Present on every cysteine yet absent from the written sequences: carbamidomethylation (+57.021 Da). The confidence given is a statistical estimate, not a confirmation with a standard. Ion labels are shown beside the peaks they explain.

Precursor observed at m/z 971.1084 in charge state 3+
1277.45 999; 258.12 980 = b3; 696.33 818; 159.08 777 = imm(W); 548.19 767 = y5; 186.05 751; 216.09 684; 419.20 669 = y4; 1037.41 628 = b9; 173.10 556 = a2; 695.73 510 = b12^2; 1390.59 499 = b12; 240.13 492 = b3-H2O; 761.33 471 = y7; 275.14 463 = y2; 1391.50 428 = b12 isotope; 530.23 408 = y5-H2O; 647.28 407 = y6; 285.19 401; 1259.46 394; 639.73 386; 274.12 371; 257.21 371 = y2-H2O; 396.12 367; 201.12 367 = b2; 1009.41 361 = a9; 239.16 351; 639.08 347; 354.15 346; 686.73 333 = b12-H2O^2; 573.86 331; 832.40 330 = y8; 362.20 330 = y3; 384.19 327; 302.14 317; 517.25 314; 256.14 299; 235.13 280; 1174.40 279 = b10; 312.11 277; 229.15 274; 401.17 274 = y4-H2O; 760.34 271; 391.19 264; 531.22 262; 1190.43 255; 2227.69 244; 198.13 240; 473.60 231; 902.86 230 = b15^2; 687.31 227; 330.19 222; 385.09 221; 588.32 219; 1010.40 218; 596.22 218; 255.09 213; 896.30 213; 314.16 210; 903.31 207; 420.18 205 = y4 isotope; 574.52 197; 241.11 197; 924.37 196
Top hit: ISGEEDRYSHTDLWDFQANVEGSQK
Conf.: almost certain
Molecular formula: C125H183N35O46; Theoretical neutral mass: 2910.3056 Da; Bonds covered: 13 of 24; From protein: Iron uptake system component EfeO (efeO, Q8XAS6); Taxon: Escherichia coli; Neutral mass: 2910.303 Da; Stretches of unproven order: I1-S2, E4-S9, T11-D12, L13-D15, F16-Q17, Q24-K25

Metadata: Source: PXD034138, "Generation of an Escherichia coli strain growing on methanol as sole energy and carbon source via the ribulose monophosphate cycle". In terms of species, the sample is from Escherichia coli. Sample conditions: material: cells. Protease: trypsin. Instrument = Orbitrap Fusion Lumos. Fragment masses are of low resolution, good to about 0.5 m/z.